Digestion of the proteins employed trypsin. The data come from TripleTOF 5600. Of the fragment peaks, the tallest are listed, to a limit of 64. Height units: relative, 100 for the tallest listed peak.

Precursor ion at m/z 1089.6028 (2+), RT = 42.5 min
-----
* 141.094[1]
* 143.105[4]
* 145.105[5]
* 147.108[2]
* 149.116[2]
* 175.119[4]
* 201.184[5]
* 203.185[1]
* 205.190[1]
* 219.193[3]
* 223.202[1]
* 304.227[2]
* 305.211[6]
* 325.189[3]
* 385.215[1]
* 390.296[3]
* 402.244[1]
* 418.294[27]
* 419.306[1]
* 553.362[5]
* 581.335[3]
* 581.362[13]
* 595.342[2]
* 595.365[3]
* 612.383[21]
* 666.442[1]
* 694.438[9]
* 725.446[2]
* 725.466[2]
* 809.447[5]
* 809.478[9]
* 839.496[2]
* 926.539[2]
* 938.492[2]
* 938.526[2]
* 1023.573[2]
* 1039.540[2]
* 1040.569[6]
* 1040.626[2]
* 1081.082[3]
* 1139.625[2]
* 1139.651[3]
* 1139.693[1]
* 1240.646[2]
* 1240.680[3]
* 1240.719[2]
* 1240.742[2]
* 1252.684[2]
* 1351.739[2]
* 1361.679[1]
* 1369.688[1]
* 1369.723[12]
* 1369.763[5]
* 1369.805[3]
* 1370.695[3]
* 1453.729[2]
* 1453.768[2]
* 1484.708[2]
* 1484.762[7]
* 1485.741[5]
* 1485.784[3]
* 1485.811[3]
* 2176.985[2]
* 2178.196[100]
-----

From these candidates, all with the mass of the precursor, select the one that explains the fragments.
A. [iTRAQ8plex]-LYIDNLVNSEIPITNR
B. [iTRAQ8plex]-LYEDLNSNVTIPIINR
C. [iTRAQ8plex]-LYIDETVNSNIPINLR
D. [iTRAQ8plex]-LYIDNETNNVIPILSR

C

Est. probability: 99%
Ions assigned: 175.12 y1, 402.24 y3, 612.38 y5, 725.47 y6, 839.50 y7, 926.54 y8, 1040.57 y9, 1139.65 y10, 1240.72 y11, 1369.76 y12, 1484.76 y13, 418.29 b1, 581.36 b2, 694.44 b3, 809.48 b4, 938.53 b5, 1252.68 b8, 1453.73 b10, 385.22 y3-NH3, 595.37 y5-NH3, 1023.57 y9-NH3, 1351.74 y12-H2O, 390.30 a1, 553.36 a2, 666.44 a3, 1081.08 prec-NH3^2+, 2178.20 prec, 325.19 internal-NIP, 305.21 whole tag